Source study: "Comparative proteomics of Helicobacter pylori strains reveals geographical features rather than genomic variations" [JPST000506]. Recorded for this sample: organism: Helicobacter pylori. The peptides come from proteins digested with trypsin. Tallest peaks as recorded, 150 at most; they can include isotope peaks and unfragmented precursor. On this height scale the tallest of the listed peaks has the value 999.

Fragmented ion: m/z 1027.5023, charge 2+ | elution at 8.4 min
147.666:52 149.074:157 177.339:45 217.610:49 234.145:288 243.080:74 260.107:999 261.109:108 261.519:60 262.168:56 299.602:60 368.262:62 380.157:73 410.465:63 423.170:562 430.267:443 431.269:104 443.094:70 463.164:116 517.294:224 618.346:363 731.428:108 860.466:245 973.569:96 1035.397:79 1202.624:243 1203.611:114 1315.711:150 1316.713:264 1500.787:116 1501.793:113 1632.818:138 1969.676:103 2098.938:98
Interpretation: MQYMGQLNDLEITSPVSK (confidence 99%)
Elemental formula: C88H144N22O30S2; Calculated monoisotopic mass: 2052.9860 Da; Intensity explained: 70%; Bond coverage: 11 of 17; Precursor neutral mass: 2052.990 Da; Residues whose order the peaks leave open: M1-Q2, G5-Q6, N8-L10, P15-V16, S17-K18
Assigned peaks:
234.15  y2
243.08  b2-NH3
260.11  b2
261.11  b2 isotope
423.17  b3
430.27  y4
431.27  y4 isotope
517.29  y5
618.35  y6
731.43  y7
860.47  y8
1202.62  y11
1315.71  y12
1500.79  y14
1501.79  y14 isotope